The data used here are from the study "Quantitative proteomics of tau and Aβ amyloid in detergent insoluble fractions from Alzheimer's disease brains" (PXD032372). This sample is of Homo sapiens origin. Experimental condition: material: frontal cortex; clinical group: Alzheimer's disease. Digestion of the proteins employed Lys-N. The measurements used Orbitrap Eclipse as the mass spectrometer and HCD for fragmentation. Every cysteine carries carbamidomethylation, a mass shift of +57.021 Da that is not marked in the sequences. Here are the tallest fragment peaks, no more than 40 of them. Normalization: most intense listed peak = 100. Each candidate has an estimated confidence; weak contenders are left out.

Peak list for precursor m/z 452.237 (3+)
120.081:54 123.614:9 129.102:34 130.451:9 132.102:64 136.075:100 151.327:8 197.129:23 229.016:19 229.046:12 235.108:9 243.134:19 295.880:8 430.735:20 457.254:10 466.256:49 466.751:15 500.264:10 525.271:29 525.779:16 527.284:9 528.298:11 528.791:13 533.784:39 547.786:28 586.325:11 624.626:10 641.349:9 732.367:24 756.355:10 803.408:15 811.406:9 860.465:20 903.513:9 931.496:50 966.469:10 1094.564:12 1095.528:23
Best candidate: KPSRLYDAYEL (0.90)
Modifications: none
Cleavages seen: 4 of 10
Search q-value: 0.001
Taxon: Homo sapiens
Observed mass: 1353.689 Da
Peak identities:
- 132.102: y1
- 136.075: immonium Y
- 235.108: AY internal
- 243.134: y2-18
- 430.735: b7(2+)
- 457.254: b8-18(2+)
- 466.256: b8(2+)
- 547.786: b9(2+)
- 732.367: PSRLYD internal
- 860.465: b7
- 931.496: b8
- 1094.564: b9